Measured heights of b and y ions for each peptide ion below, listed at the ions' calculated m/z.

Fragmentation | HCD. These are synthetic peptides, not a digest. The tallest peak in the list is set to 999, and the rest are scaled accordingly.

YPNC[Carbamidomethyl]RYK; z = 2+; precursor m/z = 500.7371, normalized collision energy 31
147.113|40 y1
261.123|60 b2
310.176|10 y2
346.153|10 b5++
370.679|50 y5++
419.205|999 y6++
427.684|10 b6++
466.277|10 y3
626.308|100 y4
691.298|30 b5
740.351|360 y5
837.404|270 y6

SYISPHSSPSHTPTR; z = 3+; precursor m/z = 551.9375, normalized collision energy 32
175.119|76 y1
251.103|741 b2
306.167|45 y5++
364.187|166 b3
373.219|288 y3
398.209|61 y7++
441.725|45 y8++
451.219|91 b4
474.267|227 y4
485.241|76 y9++
553.771|848 y10++
590.773|15 b11++
602.297|999 y11++
611.326|61 y5
641.297|15 b12++
645.813|484 y12++
685.330|15 b6
698.358|45 y6
702.355|500 y13++
783.887|30 y14++
795.411|303 y7
859.394|15 b8
882.443|212 y8
969.475|484 y9
1043.479|30 b10
1106.534|91 y10

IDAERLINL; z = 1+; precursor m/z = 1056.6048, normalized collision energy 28
300.155|10 b3
585.299|80 b5
628.414|110 y5
698.383|30 b6
757.457|10 y6
811.467|40 b7
828.494|999 y7
925.510|80 b8
943.521|370 y8

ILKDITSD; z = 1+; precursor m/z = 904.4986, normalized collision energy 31
227.175|130 b2
355.270|70 b3
470.297|999 b4
583.381|500 b5
678.330|430 y6
684.429|230 b6
771.461|130 b7
791.415|130 y7